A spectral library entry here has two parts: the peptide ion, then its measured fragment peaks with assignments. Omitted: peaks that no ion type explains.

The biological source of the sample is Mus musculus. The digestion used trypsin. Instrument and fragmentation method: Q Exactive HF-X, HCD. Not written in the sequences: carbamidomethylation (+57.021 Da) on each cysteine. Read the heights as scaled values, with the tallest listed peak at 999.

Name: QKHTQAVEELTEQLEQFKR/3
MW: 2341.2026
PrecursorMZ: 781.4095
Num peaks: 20
101.072 86 a1+
102.055 126 imm E
110.072 588 imm H
175.119 180 y1+
239.150 190 b2-H2O+
240.134 141 b2-NH3+
578.340 87 y4+
696.024 104 y17+++
696.355 166 y17+++ M+1
707.388 224 y5+
752.863 284 b13-H2O++
775.406 475 y12++
775.737 999 prec-NH3+++
820.471 158 y6+
948.521 144 y7+
974.996 149 y16++
1034.518 93 y17-H2O++
1043.532 234 y17++
1077.569 146 y8+
1178.622 161 y9+
Probability correct: 99%

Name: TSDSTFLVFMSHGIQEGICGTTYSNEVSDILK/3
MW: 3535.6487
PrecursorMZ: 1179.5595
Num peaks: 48
101.072 146 imm Q
120.081 149 imm F
129.103 198 y1-H2O+
130.086 189 y1-NH3+
133.044 277 imm C(cam)
136.076 153 imm Y
147.113 375 y1+
161.092 131 a2+
171.077 148 b2-H2O+
189.087 141 b2+
260.198 387 y2+
286.103 288 b3-H2O+
304.114 271 b3+
315.129 161 internal QEG
319.109 156 internal CGT
373.136 195 b4-H2O+
373.282 149 y3+
391.144 120 b4+
449.241 126 internal STFL
474.185 243 b5-H2O+
488.310 157 y4+
575.340 679 y5+
621.255 346 b6-H2O+
639.264 211 b6+
674.408 260 y6+
734.338 283 b7-H2O+
752.346 350 b7+
785.364 218 y14-NH3++
793.870 214 y14++
794.378 307 y14++ M+1
803.452 167 y7+
833.413 206 b8-H2O+
841.396 134 y15-H2O++
851.418 209 b8+
917.495 384 y8+
998.484 144 b9+
1004.526 999 y9+
1167.585 675 y10+
1268.648 676 y11+
1335.106 164 y24-NH3++
1343.628 433 y24++
1344.131 897 y24++ M+1
1369.698 182 y12+
1426.714 727 y13+
1440.701 175 y26-H2O++
1449.685 275 y26++
1523.714 629 b14+
1586.731 531 y14+
Probability correct: 99%

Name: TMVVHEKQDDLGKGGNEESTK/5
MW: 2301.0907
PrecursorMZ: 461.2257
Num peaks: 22
102.056 999 imm E
104.053 103 imm M
110.072 277 imm H
129.102 669 y1-H2O+
130.086 182 y1-NH3+
147.113 284 y1+
205.101 353 a2+
233.096 161 b2+
335.194 298 y3+
446.227 127 y4-H2O+
464.236 109 y4+
503.745 225 y10++
560.285 139 y11++
609.290 110 y12-NH3++
617.802 160 y12++
624.625 349 y17+++
657.652 161 y18+++
657.986 227 y18+++ M+1
675.316 137 y13++
690.676 110 y19+++
803.387 166 y15++
821.363 115 y8+
Probability correct: 99%